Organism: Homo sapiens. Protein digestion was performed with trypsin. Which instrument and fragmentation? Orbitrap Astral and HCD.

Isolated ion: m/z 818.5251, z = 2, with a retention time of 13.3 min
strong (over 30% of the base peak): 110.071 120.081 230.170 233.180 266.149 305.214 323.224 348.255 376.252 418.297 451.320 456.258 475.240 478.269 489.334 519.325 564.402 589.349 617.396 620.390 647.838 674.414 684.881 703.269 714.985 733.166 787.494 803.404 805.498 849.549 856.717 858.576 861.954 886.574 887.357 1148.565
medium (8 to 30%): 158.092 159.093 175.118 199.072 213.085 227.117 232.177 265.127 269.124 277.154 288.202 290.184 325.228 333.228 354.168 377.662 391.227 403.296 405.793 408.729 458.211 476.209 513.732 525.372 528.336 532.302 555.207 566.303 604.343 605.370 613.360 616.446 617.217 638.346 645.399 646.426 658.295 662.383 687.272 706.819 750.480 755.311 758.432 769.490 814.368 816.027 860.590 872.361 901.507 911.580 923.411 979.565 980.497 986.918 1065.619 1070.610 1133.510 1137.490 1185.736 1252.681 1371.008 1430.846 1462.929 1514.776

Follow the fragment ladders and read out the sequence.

The precursor is at m/z 818.5251, its charge is 2+, and its neutral mass is 1635.036 Da.

y series, read from the C-terminus, starting from water plus a proton (19.018):
y1 451.320: +432.302 = K(+304.21)
y2 564.402: +113.082 = L/I
y3 750.480: +186.078 = W
y4 849.549: +99.069 = V
Delta mass, final y ion to intact peptide (MH+): 786.49 = residues not identified by this step

Starting from a proton (1.007), the b series reads from the N-terminus:
b1 376.252: +375.245 = A with the terminal +304.21
b2 489.334: +113.082 = L/I
b3 617.396: +128.062 = Q
b4 674.414: +57.018 = G
b5 787.494: +113.080 = L/I
b6 886.574: +99.080 = V
b8 1185.736: +299.162 = a gap that fits L/I + W (order open)
Going from the last b ion to the whole peptide (MH+ minus water): 432.30 = K(+304.21)

The match is the peptide [+304.2071]-ALQGLVWLK[+304.2071]. Its calculated mass is 1635.037 Da. These steps cannot tell L from I.

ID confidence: confident
Assigned peaks: 886.574 is b6, 674.414 is b4, 564.402 is y2, 849.549 is y4, 376.252 is b1, 787.494 is b5, 451.320 is y1, 489.334 is b2, 858.576 is a6, 617.396 is b3, 348.255 is a1, 456.258 is GLVW internal, 305.214 is cleaved tag, 1185.736 is b8, 159.093 is Imm-W, 769.490 is b5-H2O, 750.480 is y3